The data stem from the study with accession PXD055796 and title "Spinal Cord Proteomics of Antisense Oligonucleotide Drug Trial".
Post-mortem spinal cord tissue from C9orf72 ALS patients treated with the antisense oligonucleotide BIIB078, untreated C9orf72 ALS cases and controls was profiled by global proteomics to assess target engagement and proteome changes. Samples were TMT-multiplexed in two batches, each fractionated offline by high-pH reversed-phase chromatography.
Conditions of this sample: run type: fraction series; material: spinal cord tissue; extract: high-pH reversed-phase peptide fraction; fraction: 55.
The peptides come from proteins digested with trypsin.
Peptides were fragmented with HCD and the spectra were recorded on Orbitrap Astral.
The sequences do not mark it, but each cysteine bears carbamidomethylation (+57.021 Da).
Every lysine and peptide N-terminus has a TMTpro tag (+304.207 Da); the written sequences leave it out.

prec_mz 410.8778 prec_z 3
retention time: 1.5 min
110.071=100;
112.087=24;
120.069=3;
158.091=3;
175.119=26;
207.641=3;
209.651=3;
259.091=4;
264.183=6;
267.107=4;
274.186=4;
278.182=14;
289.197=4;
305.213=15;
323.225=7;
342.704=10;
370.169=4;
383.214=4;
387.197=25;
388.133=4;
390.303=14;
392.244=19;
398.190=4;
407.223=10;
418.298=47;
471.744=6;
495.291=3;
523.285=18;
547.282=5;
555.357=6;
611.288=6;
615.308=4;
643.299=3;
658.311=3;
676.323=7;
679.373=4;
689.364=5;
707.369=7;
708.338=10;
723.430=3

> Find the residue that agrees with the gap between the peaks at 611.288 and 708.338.
The observed gap, 97.050, agrees with the residue mass of proline (P), 97.053.

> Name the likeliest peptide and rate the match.
SMPSHPDR
Conf.: 99%

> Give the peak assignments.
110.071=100 immonium H;
112.087=24 immonium R-NH3;
120.069=3 none;
158.091=3 y1-NH3;
175.119=26 y1;
207.641=3 none;
209.651=3 none;
259.091=4 none;
264.183=6 none;
267.107=4 none;
274.186=4 none;
278.182=14 none;
289.197=4 none;
305.213=15 whole tag;
323.225=7 none;
342.704=10 none;
370.169=4 y3-NH3;
383.214=4 none;
387.197=25 y3;
388.133=4 none;
390.303=14 none;
392.244=19 b1;
398.190=4 none;
407.223=10 none;
418.298=47 none;
471.744=6 none;
495.291=3 a2;
523.285=18 b2;
547.282=5 none;
555.357=6 none;
611.288=6 y5;
615.308=4 none;
643.299=3 none;
658.311=3 none;
676.323=7 none;
679.373=4 a4;
689.364=5 b4-H2O;
707.369=7 b4;
708.338=10 y6;
723.430=3 none

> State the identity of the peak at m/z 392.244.
The identity of the m/z 392.244 peak is b1: the first residue (S), charge 1+.

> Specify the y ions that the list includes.
y1, y3, y5 and y6.